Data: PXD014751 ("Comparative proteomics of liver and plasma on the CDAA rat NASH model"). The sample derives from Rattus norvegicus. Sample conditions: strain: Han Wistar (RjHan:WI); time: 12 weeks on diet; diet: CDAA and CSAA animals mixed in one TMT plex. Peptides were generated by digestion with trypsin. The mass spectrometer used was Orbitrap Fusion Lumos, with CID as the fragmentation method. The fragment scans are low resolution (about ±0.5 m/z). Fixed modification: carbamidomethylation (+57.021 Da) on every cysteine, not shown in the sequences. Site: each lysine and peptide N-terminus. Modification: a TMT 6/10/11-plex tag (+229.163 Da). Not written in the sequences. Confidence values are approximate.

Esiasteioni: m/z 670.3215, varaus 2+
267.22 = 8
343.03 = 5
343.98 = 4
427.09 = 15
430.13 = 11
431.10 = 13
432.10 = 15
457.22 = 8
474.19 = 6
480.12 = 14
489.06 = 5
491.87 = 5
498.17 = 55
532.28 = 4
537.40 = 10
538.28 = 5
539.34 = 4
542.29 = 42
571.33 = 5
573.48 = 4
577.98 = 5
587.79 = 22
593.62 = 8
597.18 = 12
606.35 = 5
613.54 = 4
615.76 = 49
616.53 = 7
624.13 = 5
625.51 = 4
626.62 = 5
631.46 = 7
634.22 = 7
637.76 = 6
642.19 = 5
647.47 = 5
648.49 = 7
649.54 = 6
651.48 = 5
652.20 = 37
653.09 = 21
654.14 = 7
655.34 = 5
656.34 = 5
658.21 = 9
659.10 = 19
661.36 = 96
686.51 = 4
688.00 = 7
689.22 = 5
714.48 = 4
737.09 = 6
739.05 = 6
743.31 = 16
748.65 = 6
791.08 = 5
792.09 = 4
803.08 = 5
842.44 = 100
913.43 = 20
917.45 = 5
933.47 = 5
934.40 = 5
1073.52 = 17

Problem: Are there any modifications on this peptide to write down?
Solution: Nope.

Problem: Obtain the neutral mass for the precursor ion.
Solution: 1338.628 Da, i.e. (m/z − 1.00728) × 2.

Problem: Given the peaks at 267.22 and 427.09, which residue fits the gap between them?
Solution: Gap of 159.87 observed, consistent with residue mass 160.03 for cysteine (C) with carbamidomethylation.

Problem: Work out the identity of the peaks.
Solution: 267.22 -> y2; 427.09 -> y3; 498.17 -> y4; 597.18 -> y5; 474.19 -> b2; 571.33 -> b3; 743.31 -> b5; 842.44 -> b6; 913.43 -> b7; 1073.52 -> b8; 480.12 -> y4-H2O; 457.22 -> b2-NH3; 661.36 -> precursor-H2O++

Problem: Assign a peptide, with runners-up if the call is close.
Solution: EDPTAVACTF 99%

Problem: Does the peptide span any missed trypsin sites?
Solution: Missed cleavages: none.

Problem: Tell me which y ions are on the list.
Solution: y2, y3, y4 and y5.

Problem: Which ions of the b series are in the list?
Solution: b2, b3, b5, b6, b7 and b8.